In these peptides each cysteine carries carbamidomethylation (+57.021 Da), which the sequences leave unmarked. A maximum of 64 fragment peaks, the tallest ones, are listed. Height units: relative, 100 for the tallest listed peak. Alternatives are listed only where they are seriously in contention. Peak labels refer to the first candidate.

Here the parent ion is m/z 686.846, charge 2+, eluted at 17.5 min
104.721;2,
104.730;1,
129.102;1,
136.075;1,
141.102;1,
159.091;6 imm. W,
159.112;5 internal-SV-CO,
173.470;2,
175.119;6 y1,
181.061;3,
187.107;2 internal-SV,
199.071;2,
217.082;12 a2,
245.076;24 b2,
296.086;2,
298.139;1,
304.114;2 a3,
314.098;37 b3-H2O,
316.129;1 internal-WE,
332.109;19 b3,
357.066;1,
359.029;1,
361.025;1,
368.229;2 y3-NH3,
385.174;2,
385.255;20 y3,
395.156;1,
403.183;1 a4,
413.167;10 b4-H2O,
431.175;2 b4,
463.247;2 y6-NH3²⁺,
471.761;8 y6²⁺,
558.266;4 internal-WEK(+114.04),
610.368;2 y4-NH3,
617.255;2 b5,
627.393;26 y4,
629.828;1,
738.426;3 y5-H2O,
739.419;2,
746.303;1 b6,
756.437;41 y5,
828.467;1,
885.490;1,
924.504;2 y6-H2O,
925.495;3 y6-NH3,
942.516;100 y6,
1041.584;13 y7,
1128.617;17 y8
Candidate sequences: {"DESVWEK(+114.04)PLR": "almost certain"}
Mods: a diglycine remnant of ubiquitin on K7
Chemical formula: C60H93N17O20
Monoisotopic mass: 1371.6783 Da
Intensity explained: 93%
Organism: Mus musculus
Observed mass: 1371.677 Da
Order not fixed by the main ion series: D1-E2, P8-L9

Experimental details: The sample was prepared from Mus musculus. Sample details: material: liver tissue; health: tumour-adjacent tissue. Digest: trypsin. Acquired on Orbitrap Fusion with HCD.